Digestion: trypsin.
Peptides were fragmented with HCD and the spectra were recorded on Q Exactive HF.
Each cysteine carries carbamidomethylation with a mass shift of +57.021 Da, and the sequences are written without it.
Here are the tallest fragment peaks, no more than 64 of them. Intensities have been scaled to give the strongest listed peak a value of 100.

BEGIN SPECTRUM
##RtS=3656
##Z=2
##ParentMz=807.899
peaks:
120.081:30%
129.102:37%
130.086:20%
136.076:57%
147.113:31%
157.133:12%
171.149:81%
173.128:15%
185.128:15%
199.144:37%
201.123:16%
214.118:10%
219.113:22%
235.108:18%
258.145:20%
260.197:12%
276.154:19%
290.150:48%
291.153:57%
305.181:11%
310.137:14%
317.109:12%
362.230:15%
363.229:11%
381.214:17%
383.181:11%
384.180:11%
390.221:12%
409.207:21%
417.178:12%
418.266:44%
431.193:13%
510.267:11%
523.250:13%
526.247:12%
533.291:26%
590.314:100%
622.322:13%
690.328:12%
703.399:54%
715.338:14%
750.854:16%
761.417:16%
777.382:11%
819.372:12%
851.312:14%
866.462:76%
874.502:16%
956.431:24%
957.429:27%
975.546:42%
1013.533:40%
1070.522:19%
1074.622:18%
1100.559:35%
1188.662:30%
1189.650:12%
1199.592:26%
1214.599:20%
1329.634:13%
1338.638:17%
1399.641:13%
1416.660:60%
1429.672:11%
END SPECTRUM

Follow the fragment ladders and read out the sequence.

The 2+ precursor at m/z 807.899 corresponds to a neutral mass of 1613.783 Da.

y fragments, read from the C-terminus, starting with one water and one proton (19.018):
y1 147.113: +128.095 = K
y2 260.197: +113.084 = L/I
y4 418.266: +158.069 = a gap consistent with A + S, or G + T
y5 533.291: +115.025 = D
y6 590.314: +57.023 = G
y7 703.399: +113.085 = L/I
y8 866.462: +163.063 = Y
y9 1013.533: +147.071 = F
y10 1100.559: +87.026 = S
y11 1214.599: +114.040 = N
y12 1329.634: +115.035 = D
y13 1416.660: +87.026 = S
Between the last y ion and the whole peptide (MH+): 198.13 = possibly V + V

Reading, N- to C-terminus: <gap 198.13>SDNSFYLGD<gap 158.069>LK (unresolved stretches are given as masses). L is written for L/I.

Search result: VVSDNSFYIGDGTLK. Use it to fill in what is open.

198.13: VV, 198.137 by calculation
158.069: GT, 158.069 by calculation
Whole peptide: calculated 1613.794 Da, measured 1613.783.

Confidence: fairly high
Annotation:
120.081,Imm-F
129.102,y1-H2O
130.086,y1-NH3
136.076,Imm-Y
147.113,y1
171.149,a2
199.144,b2
235.108,SF internal
260.197,y2
317.109,SDN internal
418.266,y4
533.291,y5
590.314,y6
703.399,y7
866.462,y8
1013.533,y9
1100.559,y10
1214.599,y11
1329.634,y12
1399.641,y13-NH3
1416.660,y13